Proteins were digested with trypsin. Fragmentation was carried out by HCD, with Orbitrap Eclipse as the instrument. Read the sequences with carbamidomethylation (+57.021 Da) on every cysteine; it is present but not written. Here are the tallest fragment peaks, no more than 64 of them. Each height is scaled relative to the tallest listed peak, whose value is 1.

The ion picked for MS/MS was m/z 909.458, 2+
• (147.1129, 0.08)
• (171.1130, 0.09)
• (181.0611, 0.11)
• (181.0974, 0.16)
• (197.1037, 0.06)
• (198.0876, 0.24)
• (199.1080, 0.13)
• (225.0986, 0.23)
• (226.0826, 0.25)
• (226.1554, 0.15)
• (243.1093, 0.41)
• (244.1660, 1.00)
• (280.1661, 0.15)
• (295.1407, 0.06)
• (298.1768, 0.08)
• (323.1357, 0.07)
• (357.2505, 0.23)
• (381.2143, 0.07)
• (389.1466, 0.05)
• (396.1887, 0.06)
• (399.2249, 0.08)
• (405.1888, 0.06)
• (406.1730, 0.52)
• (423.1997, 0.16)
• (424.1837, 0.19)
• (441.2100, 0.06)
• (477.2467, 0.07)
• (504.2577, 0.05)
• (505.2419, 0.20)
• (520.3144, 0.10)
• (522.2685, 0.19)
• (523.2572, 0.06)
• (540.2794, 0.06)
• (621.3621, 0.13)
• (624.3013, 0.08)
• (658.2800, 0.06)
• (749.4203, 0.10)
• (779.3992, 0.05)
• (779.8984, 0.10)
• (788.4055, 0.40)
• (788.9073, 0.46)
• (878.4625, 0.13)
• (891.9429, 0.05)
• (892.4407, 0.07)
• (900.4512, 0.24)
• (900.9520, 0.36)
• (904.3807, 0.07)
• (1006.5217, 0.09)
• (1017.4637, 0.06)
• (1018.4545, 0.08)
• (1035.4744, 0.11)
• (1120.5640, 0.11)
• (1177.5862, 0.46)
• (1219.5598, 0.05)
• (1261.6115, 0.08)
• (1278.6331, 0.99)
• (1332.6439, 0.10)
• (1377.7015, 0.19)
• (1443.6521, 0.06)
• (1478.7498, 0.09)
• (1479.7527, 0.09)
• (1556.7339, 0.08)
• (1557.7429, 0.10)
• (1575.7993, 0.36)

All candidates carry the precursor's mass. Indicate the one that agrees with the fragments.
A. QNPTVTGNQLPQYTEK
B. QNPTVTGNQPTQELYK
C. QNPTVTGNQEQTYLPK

C, QNPTVTGNQEQTYLPK.

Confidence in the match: 0.99
Fragment matches:
- 147.1129: y1
- 244.1660: y2
- 357.2505: y3
- 520.3144: y4
- 621.3621: y5
- 749.4203: y6
- 878.4625: y7
- 1006.5217: y8
- 1120.5640: y9
- 1177.5862: y10
- 1278.6331: y11
- 1377.7015: y12
- 1478.7498: y13
- 1575.7993: y14
- 788.4055: y14++
- 243.1093: b2
- 441.2100: b4
- 540.2794: b5
- 226.1554: y2-H2O
- 1261.6115: y11-NH3
- 779.3992: y14-H2O++
- 779.8984: y14-NH3++
- 225.0986: b2-H2O
- 226.0826: b2-NH3
- 323.1357: b3-NH3
- 423.1997: b4-H2O
- 424.1837: b4-NH3
- 522.2685: b5-H2O
- 523.2572: b5-NH3
- 624.3013: b6-NH3
- 1443.6521: b13-H2O
- 1556.7339: b14-H2O
- 900.4512: prec-H2O++
- 171.1130: int(PT-CO)
- 181.0974: int(PT-H2O)
- 199.1080: int(PT)
- 280.1661: int(PTV-H2O)
- 298.1768: int(PTV)
- 399.2249: int(PTVT)
- 788.9073: y14++ iso1
- 900.9520: prec-H2O++ iso1
- 1479.7527: y13 iso1
- 1557.7429: b14-H2O iso1